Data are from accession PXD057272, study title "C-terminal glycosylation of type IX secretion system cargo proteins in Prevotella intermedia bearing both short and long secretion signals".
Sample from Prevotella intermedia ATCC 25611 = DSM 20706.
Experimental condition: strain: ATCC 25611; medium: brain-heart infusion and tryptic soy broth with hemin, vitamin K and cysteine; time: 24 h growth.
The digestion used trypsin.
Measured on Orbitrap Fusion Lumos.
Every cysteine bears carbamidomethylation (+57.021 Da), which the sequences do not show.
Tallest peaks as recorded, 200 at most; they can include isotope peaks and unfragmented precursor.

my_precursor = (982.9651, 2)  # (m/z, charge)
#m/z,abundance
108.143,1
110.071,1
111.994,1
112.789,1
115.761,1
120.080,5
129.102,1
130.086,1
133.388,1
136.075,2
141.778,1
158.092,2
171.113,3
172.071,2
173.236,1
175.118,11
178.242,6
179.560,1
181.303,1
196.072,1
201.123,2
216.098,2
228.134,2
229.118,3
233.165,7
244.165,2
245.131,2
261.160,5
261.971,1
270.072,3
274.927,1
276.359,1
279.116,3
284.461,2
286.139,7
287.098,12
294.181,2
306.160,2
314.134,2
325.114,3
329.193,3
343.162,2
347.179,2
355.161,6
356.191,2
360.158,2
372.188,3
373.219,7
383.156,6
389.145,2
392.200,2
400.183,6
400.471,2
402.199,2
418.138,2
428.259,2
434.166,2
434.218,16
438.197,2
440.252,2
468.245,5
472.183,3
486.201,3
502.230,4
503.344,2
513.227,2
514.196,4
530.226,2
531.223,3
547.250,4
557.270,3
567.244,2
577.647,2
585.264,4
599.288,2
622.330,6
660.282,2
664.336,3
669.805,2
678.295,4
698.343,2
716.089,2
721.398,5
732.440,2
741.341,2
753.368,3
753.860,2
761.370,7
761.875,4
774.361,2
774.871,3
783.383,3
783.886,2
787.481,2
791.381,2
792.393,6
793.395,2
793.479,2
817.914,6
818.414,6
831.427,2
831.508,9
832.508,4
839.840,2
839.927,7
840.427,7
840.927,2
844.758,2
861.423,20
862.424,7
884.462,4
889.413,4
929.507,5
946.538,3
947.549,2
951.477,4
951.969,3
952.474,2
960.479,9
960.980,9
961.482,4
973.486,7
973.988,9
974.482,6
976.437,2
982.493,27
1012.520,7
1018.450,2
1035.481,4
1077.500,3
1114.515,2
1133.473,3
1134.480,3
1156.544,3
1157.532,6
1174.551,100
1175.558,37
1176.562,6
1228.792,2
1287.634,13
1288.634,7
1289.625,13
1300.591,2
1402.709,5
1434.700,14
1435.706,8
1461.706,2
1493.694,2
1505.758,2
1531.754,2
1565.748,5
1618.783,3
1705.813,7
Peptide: GNDLMFIPTDAQIDQMR
Assignment confidence: near certain
Elemental formula: C83H133N23O28S2 | Calculated monoisotopic mass: 1963.9132 Da | Mass error: +1.3 ppm | Intensity explained: 50% | Bond coverage: 12 of 16
Peak identities: 175.118 (y1), 306.160 (y2), 434.218 (y3), 861.423 (y7), 976.437 (y8), 1077.500 (y9), 1174.551 (y10), 1287.634 (y11), 1434.700 (y12), 1565.748 (y13), 783.383 (y13^2), 839.927 (y14^2), 172.071 (b2), 287.098 (b3), 400.183 (b4), 531.223 (b5), 678.295 (b6), 791.381 (b7), 158.092 (y1-NH3), 1156.544 (y10-H2O), 774.871 (y13-NH3^2), 270.072 (b3-NH3), 383.156 (b4-NH3), 514.196 (b5-NH3), 660.282 (b6-H2O), 1157.532 (b11-H2O), 372.188 (a4), 201.123 (internal-DL-CO), 229.118 (internal-DL), 233.165 (internal-FI-CO), 245.131 (internal-LM), 261.160 (internal-FI), 279.116 (internal-MF), 314.134 (internal-PTD), 343.162 (internal-NDL), 360.158 (internal-DLM), 392.200 (internal-LMF), 513.227 (internal-PTDAQ), 120.080 (imm F), 783.886 (y13^2 isotope), 840.427 (y14^2 isotope), 840.927 (y14^2 2nd isotope), 862.424 (y7 isotope), 1175.558 (y10 isotope), 1176.562 (y10 2nd isotope), 1288.634 (y11 isotope), 1435.706 (y12 isotope)